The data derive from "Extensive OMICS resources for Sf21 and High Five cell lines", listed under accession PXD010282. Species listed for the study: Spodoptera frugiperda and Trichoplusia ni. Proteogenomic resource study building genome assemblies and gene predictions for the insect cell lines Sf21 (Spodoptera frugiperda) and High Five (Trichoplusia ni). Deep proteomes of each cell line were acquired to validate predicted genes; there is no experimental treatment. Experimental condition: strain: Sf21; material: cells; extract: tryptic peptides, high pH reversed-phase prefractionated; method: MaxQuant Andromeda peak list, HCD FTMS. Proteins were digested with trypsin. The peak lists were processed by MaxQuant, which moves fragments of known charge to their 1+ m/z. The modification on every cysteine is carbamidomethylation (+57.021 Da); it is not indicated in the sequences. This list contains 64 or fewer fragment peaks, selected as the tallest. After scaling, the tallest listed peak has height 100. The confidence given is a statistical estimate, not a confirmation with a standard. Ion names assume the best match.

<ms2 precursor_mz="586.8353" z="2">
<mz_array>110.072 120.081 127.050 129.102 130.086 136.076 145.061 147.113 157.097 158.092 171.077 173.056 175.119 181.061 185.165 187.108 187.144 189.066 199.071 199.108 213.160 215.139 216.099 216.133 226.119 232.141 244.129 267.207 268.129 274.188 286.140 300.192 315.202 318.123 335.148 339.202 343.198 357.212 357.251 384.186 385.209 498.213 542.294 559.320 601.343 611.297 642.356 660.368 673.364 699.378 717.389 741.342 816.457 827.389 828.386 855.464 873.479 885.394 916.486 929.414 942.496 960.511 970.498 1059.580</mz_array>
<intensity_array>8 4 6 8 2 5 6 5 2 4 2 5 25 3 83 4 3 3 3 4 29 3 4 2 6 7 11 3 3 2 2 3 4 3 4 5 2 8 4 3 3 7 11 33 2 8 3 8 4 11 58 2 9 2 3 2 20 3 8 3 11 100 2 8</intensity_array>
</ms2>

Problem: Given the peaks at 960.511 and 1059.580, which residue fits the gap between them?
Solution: Gap: 99.069 | Match: valine (V) | Residue mass: 99.068

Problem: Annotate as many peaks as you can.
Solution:
- y1, 175.12
- y2, 274.19
- y5, 559.32
- y6, 660.37
- y7, 717.39
- y8, 816.46
- y9, 873.48
- y10, 960.51
- y11, 1059.58
- b2, 213.16
- b3, 300.19
- b4, 357.21
- y1-NH3, 158.09
- y5-NH3, 542.29
- y6-H2O, 642.36
- y7-H2O, 699.38
- y9-H2O, 855.46
- y10-H2O, 942.50
- b4-H2O, 339.20
- a2, 185.17
- SG-H2O internal, 127.05
- GV-CO internal, 129.10
- SG internal, 145.06
- GV internal, 157.10
- VS internal, 187.11
- TP internal, 199.11
- VSG-H2O internal, 226.12
- VSG internal, 244.13
- TPS-H2O internal, 268.13
- TPS internal, 286.14
- VSGV internal, 343.20
- PSTV internal, 385.21

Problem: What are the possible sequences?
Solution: IVSGVGTPSTVR - 99%

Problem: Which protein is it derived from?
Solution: Host cell factor 1 (LOC118270951, A0A2H1WX93, Spodoptera frugiperda), residues 522 to 533.